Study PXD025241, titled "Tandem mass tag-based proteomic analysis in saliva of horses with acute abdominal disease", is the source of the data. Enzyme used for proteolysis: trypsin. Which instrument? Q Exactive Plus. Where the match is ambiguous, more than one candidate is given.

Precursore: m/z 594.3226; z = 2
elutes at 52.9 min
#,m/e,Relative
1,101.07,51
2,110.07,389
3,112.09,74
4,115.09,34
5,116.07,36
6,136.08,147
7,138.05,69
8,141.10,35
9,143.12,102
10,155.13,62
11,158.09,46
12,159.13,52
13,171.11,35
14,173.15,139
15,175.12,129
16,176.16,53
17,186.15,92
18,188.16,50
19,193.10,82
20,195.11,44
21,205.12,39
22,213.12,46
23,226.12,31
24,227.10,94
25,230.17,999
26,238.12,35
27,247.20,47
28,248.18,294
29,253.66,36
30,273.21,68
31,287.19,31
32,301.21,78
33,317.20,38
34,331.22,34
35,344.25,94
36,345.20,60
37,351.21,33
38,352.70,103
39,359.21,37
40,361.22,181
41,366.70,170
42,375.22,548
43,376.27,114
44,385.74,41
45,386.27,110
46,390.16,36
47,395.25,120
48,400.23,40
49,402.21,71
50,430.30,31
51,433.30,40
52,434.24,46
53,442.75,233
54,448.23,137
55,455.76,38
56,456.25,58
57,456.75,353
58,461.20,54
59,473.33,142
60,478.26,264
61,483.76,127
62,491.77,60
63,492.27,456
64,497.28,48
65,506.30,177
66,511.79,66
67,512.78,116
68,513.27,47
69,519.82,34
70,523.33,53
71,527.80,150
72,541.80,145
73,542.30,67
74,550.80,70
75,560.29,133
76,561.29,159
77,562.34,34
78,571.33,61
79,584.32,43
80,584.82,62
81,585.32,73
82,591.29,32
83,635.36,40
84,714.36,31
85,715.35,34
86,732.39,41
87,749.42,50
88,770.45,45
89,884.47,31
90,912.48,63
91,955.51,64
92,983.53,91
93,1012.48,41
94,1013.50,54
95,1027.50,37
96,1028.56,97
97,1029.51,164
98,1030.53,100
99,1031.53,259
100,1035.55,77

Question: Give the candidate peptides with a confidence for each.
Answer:
#1 [TMT6plex]-RHPEYAVS 95%

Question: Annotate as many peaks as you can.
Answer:
mz,ion
205.12,y2 +VS
386.27,b1 +[TMT6plex]-R
523.33,b2 +H
749.42,b4 +PE
375.22,b4(2+)
912.48,b5 +Y
456.75,b5(2+)
983.53,b6 +A
492.27,b6(2+)
541.80,b7(2+) +V
506.30,b2-17
732.39,b4-17
366.70,b4-17(2+)
448.23,b5-17(2+)
483.76,b6-17(2+)
585.32,precursor-18(2+)
390.16,PEY internal
110.07,imm H
112.09,imm R-17
136.08,imm Y
230.17,cleaved tag

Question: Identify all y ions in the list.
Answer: y2.

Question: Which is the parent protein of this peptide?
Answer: Albumin (ALB, P02769, Bos taurus), residues 360 to 367.

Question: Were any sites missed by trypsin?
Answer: 1 altogether: after R1.

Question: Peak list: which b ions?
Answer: b1, b2, b4, b5, b6 and b7.